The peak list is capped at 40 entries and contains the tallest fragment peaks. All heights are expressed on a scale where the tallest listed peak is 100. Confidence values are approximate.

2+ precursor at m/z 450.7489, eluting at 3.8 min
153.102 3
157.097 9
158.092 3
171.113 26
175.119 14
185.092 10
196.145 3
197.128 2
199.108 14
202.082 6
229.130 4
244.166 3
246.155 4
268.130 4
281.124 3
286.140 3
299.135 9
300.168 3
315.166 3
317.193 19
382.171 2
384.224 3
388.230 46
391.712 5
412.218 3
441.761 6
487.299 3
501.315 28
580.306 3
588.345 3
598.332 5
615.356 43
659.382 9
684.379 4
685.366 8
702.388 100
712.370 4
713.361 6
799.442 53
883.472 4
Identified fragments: 702.388 (y7), 799.442 (y8), 388.230 (y4), 615.356 (y6), 501.315 (y5), 171.113 (a2), 317.193 (y3), 175.119 (y1), 199.108 (b2), 185.092 (internal PS), 299.135 (internal PSN), 157.097 (internal PS-CO), 685.366 (y7-NH3), 202.082 (internal SN), 391.712 (y8-NH3++), 598.332 (y6-NH3), 268.130 (b3-H2O), 684.379 (y7-H2O), 246.155 (y2), 229.130 (y2-NH3), 281.124 (internal PSN-H2O), 300.168 (y3-NH3), 412.218 (internal PSNL), 158.092 (y1-NH3), 315.166 (internal SNL), 286.140 (b3), 382.171 (b4-H2O)
Plausible peptides:
- TPSNLAAAR - 99%
Modified residues: none
Elemental formula: C37H65N13O13
Share of listed intensity explained: 89%
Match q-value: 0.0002
Precursor neutral mass: 899.483 Da

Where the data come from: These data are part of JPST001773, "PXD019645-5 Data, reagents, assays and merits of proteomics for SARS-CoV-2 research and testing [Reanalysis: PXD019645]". Cell lysate digested and fractionated offline (about 48 fractions); fractions analysed by LC-MS/MS on an Orbitrap Fusion Lumos, processed with MaxQuant. The protease used was trypsin. Acquisition was done on Orbitrap Fusion Lumos.